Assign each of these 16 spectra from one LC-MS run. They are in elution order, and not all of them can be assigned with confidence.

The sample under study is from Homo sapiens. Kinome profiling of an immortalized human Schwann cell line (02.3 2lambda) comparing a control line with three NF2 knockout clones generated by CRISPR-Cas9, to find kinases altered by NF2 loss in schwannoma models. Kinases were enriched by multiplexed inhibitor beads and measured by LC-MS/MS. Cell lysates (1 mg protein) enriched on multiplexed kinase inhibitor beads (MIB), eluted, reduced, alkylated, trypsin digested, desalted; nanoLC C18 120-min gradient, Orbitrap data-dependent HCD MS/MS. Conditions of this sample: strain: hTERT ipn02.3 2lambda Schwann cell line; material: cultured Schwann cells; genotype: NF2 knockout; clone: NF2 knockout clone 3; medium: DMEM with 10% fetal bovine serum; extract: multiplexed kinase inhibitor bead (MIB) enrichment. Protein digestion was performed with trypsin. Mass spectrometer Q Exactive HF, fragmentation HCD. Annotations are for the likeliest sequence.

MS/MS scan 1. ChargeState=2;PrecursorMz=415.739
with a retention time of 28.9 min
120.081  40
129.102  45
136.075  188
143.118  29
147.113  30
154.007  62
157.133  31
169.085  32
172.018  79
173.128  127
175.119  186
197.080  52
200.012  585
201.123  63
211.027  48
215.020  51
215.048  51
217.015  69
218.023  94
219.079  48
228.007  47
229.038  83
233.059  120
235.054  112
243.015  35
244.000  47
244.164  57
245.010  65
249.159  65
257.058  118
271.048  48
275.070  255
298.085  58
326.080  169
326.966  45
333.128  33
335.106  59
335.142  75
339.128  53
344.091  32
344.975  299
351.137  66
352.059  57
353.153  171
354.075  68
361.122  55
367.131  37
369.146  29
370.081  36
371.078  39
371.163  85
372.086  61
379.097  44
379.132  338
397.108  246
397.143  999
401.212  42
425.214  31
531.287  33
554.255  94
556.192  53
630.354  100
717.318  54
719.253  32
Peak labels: no assignments
Peptide call: unknown

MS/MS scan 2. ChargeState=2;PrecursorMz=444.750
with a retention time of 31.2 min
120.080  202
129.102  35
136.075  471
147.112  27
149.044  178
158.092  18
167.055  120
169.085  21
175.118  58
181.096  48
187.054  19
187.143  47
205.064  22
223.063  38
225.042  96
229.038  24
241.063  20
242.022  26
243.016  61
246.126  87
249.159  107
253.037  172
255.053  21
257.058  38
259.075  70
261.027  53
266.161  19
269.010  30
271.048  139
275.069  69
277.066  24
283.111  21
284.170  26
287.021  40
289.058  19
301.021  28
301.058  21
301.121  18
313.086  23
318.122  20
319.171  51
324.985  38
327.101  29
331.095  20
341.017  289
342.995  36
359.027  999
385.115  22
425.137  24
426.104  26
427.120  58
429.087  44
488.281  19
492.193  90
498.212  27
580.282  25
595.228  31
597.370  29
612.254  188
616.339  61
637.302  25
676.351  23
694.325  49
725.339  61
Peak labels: no assignments
Peptide call: no confident match

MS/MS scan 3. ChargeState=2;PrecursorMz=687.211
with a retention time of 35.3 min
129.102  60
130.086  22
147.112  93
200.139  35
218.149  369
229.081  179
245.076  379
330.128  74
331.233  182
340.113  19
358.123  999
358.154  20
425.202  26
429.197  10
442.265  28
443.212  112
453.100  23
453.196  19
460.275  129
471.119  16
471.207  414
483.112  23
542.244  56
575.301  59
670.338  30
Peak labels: no assignments
Peptide call: none found

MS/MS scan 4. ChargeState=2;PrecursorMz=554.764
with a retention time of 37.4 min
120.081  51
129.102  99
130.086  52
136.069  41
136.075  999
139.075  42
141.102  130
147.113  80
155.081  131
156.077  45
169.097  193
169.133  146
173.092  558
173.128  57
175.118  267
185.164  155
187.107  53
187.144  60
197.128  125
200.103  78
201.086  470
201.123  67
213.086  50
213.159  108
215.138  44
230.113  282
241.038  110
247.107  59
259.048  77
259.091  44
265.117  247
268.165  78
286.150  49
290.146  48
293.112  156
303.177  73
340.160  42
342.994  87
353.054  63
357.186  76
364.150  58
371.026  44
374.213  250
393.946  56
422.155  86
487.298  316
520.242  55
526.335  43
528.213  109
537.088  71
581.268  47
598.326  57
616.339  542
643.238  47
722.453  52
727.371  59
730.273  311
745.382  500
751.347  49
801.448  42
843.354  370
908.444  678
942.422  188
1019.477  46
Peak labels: no assignments
Peptide call: not identified

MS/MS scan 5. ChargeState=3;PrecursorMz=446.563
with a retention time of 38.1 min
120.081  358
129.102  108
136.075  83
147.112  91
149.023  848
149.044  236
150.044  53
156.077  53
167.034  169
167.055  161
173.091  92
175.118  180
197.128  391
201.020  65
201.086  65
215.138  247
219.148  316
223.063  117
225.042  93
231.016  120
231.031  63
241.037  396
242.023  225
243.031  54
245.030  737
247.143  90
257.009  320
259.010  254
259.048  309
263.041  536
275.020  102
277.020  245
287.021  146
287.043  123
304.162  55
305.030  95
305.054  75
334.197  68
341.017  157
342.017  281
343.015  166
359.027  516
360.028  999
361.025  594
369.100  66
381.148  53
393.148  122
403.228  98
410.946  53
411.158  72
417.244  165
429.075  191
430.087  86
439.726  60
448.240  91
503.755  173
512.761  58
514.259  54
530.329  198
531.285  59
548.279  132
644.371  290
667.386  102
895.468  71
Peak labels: y1 175.12; y2 304.16; y3 417.24; y4 530.33; y5 667.39; y5++ 334.20; y7 895.47; y7++ 448.24; y8++ 512.76; y9++ 548.28; y7-NH3++ 439.73; y8-H2O++ 503.76; a2 215.14
Peptide call: ELAENNHILER
Confidence: 90%

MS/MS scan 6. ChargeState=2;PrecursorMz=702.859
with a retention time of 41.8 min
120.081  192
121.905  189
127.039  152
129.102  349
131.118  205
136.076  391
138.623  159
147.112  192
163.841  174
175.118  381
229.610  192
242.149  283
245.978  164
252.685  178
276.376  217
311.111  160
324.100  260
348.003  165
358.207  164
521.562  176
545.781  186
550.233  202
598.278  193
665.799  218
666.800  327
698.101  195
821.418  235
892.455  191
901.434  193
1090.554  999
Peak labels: no assignments
Peptide call: none found

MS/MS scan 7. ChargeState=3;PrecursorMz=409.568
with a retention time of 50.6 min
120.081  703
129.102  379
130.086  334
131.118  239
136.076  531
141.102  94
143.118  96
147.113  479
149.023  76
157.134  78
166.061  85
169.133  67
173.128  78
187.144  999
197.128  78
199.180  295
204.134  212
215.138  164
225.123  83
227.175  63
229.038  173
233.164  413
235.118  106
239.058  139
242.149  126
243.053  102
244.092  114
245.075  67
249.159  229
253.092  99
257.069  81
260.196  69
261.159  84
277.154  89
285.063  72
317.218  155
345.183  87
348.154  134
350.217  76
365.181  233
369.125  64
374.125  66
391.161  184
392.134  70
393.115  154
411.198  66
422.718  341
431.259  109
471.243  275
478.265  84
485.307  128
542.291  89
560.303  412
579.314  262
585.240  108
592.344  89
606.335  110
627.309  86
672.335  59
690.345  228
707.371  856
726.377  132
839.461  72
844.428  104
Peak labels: no assignments
Peptide call: no peptide assigned

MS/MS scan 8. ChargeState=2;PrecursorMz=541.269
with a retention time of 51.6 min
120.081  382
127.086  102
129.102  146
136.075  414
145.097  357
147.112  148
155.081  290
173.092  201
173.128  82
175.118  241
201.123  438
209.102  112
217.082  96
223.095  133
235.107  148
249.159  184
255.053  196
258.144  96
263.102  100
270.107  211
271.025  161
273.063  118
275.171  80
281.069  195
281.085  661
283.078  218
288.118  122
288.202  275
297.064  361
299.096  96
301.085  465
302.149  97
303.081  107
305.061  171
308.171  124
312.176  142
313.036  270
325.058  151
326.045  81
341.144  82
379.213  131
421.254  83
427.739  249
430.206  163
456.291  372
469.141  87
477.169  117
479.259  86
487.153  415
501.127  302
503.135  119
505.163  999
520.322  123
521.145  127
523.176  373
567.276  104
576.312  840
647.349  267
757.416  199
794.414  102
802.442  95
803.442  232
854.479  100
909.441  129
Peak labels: no assignments
Peptide call: unidentified

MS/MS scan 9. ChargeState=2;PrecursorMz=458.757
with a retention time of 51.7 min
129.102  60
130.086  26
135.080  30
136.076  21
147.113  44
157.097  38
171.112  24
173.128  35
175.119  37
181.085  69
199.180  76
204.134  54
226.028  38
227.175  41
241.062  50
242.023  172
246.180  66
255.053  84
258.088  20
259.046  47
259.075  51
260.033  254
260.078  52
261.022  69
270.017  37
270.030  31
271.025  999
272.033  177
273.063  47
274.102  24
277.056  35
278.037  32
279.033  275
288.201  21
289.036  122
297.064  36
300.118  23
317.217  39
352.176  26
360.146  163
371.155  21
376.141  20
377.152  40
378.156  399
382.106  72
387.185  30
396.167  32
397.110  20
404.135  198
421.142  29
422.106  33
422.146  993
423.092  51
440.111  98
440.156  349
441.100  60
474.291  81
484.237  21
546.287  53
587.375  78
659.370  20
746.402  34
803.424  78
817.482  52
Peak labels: y1 175.12; y2 288.20; y4 546.29; y5 659.37
Peptide call: KELEELR
Confidence: 40%
Next best: LGVTANDVK - 25%

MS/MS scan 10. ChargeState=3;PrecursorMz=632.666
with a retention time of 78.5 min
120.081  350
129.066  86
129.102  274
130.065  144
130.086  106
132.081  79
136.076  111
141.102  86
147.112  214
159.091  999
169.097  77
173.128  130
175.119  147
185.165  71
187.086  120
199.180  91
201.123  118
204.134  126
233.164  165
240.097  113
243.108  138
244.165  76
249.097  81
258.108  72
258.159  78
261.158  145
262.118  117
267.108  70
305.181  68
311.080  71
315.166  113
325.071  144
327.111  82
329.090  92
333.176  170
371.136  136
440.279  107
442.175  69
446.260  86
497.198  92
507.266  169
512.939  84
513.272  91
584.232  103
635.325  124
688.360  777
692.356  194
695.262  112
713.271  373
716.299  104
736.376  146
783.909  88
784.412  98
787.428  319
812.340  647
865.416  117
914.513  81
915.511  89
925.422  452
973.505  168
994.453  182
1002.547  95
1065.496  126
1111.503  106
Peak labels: no assignments
Peptide call: no confident match

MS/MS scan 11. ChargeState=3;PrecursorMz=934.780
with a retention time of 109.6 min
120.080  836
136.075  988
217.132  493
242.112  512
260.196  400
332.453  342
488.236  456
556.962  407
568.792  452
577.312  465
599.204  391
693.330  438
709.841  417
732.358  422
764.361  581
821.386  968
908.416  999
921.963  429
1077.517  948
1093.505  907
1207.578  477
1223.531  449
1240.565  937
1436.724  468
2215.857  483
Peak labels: no assignments
Peptide call: unidentified

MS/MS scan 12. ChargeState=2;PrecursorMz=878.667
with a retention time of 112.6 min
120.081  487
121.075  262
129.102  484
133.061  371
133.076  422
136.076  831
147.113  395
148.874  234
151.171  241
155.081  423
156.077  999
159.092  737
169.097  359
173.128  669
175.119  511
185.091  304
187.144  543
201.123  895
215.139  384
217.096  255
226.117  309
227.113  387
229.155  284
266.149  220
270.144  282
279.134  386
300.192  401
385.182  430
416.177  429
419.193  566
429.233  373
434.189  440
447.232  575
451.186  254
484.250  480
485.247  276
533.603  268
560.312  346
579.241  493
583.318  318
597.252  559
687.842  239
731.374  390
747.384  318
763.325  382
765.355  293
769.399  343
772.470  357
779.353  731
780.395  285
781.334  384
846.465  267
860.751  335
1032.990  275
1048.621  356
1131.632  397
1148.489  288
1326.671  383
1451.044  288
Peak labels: no assignments
Peptide call: no peptide assigned

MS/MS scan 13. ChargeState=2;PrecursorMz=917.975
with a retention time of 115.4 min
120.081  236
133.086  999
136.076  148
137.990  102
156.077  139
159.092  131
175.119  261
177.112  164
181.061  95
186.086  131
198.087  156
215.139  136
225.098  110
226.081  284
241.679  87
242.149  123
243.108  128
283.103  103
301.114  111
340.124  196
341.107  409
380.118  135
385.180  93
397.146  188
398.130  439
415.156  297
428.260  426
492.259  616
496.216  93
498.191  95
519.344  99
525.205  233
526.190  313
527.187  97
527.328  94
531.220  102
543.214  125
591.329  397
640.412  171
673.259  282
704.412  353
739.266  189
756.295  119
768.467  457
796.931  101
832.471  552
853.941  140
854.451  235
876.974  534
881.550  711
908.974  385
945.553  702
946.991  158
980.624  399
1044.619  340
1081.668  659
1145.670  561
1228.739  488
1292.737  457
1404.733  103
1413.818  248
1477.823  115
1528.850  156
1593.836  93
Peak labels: y1 175.12; y4 492.26; y5 591.33; y6 704.41; y7 832.47; y8 945.55; y9 1044.62; y10 1145.67; y11 1292.74; y13 1477.82; y14++ 796.93; y15++ 853.94; b2 243.11; b4 415.16; b5 543.21; y4-CH4SO 428.26; y5-CH4SO 527.33; y6-CH4SO 640.41; y7-CH4SO 768.47; y8-CH4SO 881.55; y9-CH4SO 980.62; y10-CH4SO 1081.67; y11-CH4SO 1228.74; y13-CH4SO 1413.82; y14-CH4SO 1528.85; b2-H2O 225.10; b2-NH3 226.08; b3-H2O 340.12; b3-NH3 341.11; b4-H2O 397.15; b4-NH3 398.13; b5-H2O 525.21; b5-NH3 526.19; b6-NH3 673.26; parent-H2O++ 908.97; internal GQ 186.09; internal IQ 242.15; internal DGQ 301.11; immonium F 120.08
Peptide call: QNDGQFTVIQLVGM(ox)LR
Confidence: 99%

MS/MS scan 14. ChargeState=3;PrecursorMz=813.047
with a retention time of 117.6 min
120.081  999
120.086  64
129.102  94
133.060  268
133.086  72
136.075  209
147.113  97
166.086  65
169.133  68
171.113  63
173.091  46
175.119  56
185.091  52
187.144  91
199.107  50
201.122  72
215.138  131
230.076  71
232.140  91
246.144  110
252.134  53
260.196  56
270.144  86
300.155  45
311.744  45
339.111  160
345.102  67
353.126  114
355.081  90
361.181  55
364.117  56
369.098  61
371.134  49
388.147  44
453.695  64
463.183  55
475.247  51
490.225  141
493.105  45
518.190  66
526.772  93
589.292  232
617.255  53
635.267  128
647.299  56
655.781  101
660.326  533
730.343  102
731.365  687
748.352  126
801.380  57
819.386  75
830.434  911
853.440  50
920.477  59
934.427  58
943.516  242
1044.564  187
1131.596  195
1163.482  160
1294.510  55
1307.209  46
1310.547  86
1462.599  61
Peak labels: no assignments
Peptide call: unidentified

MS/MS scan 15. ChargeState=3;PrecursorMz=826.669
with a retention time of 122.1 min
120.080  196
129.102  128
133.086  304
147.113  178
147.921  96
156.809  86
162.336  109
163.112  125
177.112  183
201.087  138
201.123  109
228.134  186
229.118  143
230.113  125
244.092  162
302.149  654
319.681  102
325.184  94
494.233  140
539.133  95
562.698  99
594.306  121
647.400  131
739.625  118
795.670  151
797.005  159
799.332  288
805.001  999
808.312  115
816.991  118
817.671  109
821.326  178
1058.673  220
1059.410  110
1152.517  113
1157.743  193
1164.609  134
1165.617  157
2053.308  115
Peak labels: no assignments
Peptide call: no confident match

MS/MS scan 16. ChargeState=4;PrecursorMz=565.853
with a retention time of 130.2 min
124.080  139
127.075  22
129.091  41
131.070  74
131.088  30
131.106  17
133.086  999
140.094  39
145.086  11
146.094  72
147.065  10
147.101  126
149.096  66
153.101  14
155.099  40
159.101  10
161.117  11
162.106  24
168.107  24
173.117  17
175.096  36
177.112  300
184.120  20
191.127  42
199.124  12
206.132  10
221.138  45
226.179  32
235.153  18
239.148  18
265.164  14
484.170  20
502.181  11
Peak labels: no assignments
Peptide call: unknown